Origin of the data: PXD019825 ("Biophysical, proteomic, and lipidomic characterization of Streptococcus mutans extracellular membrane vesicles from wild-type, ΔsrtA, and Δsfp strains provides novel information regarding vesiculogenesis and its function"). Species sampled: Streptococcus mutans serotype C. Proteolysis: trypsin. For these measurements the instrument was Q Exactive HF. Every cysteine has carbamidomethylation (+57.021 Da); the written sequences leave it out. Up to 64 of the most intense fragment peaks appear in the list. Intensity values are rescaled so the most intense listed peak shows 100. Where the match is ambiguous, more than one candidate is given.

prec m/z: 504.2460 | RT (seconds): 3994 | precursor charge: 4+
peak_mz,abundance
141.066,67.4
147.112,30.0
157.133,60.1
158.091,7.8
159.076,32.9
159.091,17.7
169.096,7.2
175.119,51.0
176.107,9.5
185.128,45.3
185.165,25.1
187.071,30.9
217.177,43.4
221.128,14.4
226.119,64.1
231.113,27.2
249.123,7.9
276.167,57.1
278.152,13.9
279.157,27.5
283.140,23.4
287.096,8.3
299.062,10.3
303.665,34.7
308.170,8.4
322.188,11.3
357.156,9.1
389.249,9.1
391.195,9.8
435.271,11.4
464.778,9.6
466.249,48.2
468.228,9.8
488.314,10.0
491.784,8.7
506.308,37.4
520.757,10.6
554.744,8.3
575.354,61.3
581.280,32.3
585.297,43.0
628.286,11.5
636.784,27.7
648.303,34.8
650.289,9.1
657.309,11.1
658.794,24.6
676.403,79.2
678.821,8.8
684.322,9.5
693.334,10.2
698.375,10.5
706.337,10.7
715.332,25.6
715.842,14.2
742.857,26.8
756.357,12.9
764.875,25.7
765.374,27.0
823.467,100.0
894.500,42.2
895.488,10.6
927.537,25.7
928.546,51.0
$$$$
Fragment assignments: 585.297 b6+ | 648.303 y17+++ | 159.076 a2+ | 187.071 b2+ | 147.112 y1+ | 765.374 y13++ iso1 | 764.875 y13++ | 715.332 y12++ | 658.794 y11++ | 278.152 y2+ | 756.357 b14++ | 657.309 b12++ | 706.337 y12-H2O++ | 698.375 b7+ | 468.228 b5-H2O+ | 650.289 y11-NH3++
Ranking:
1. ADGNKVIFTLESPTPQMK with a calcium ion in place of two protons (+37.947 Da) (unlocalised), probability 90%
Protein match: Peptide ABC transporter substrate-binding protein (IGS65_006550, A0AAX1K1D8) | Species: Streptococcus mutans